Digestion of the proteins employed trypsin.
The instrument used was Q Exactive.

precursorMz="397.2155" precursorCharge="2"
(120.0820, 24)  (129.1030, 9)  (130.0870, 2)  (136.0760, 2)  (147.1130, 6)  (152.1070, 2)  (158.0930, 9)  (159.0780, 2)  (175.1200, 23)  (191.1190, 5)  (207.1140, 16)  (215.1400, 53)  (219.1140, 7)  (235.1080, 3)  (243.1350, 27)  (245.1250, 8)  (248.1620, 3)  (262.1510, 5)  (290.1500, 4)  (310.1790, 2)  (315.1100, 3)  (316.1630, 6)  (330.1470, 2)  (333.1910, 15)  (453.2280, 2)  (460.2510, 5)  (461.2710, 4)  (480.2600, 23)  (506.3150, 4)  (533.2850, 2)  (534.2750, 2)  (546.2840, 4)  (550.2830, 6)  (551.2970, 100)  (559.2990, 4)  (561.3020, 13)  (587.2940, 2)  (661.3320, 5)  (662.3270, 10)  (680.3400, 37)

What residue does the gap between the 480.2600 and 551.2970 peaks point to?
They sit 71.0370 apart, and that matches alanine (A) (residue mass 71.0371).

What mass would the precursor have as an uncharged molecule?
It comes to 792.416 Da, via (m/z − 1.00728) × 2.

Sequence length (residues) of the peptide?
The peptide has 7 residues.

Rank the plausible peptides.
LEAFASR (high)

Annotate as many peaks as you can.
120.0820 -> imm. F; 158.0930 -> y1-NH3; 159.0780 -> internal-AS; 175.1200 -> y1; 191.1190 -> internal-AF-CO; 215.1400 -> a2; 219.1140 -> internal-AF; 243.1350 -> b2; 245.1250 -> y2-NH3; 262.1510 -> y2; 290.1500 -> internal-AFA; 316.1630 -> y3-NH3; 333.1910 -> y3; 480.2600 -> y4; 533.2850 -> y5-H2O; 534.2750 -> y5-NH3; 551.2970 -> y5; 662.3270 -> y6-H2O; 680.3400 -> y6